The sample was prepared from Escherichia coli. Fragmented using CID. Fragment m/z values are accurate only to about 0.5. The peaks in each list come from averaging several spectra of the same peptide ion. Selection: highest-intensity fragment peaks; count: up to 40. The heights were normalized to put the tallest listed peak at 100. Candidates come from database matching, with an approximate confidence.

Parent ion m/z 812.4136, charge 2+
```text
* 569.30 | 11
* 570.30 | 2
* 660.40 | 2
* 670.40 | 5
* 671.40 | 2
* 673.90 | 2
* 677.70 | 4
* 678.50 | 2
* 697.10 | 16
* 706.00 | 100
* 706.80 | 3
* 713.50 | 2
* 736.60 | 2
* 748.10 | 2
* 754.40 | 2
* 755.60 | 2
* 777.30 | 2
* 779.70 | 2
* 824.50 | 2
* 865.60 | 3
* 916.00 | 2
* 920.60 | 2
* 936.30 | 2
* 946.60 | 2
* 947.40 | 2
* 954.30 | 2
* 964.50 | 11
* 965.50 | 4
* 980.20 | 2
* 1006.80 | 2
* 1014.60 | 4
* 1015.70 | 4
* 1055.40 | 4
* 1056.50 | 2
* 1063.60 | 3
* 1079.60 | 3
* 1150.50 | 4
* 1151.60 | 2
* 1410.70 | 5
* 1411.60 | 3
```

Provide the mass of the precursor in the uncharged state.
Neutral mass: 1622.813 Da; formula: (m/z − 1.00728) × 2.

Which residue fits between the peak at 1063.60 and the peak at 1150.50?
The separation is 86.90, consistent with serine (S) at residue mass 87.03.

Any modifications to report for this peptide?
Affirmative: oxidation on M8.

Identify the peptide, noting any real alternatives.
NVPYSVFM(+15.99)TPPLSR [almost certain, 99%]

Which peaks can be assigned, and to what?
706.00	y12++
697.10	y12-H2O++
964.50	y8
569.30	y5
1410.70	y12
670.40	y6
1055.40	b9
1150.50	y10
965.50	y8 isotope
1411.60	y12 isotope
1063.60	y9
1056.50	b9 isotope
660.40	b6
755.60	y13++
570.30	y5 isotope
947.40	y8-NH3
1151.60	y10 isotope
954.30	b8
671.40	y6 isotope

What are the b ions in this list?
b6, b8 and b9.

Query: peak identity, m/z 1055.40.
m/z 1055.40 is due to b9, that is, the first 9 residues (NVPYSVFMT), charge 1+.